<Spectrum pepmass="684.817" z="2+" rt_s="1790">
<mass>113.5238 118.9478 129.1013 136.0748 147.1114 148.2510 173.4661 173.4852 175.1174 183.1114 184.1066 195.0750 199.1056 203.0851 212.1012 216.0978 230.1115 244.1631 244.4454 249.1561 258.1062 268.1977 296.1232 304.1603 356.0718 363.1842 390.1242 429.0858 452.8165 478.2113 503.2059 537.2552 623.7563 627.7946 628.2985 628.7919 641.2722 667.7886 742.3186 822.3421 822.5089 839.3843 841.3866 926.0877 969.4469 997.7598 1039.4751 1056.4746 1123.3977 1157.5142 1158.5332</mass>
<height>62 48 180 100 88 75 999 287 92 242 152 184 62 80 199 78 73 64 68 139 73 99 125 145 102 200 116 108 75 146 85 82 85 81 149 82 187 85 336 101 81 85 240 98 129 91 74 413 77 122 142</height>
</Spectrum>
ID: NPTSQVTYDSEK (confidence 99%)
Matched intensity: 40% | Backbone bonds with an ion: 10 of 11 | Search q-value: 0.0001 | Order not shown by the fragments: S10-E11
Matched peaks: 1056.4746 [y(9)]; 742.3186 [y(6)]; 841.3866 [y(7)]; 363.1842 [y(3)]; 212.1012 [b(2)]; 641.2722 [y(5)]; 195.0750 [b(2)-17]; 129.1013 [y(1)-18]; 184.1066 [a(2)]; 478.2113 [y(4)]; 969.4469 [y(8)]; 296.1232 [b(3)-17]; 1157.5142 [y(10)]; 136.0748 [imm(Y)]; 147.1114 [y(1)]; 627.7946 [y(11)^2]

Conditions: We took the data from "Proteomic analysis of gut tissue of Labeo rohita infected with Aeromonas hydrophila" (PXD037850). organism=Labeo rohita. Sample details: material: intestine tissue; treatment: vehicle (PBS injection); time: 48 hours post infection. Enzyme used for proteolysis: trypsin. Spectra were acquired by HCD fragmentation; the instrument was Orbitrap Fusion.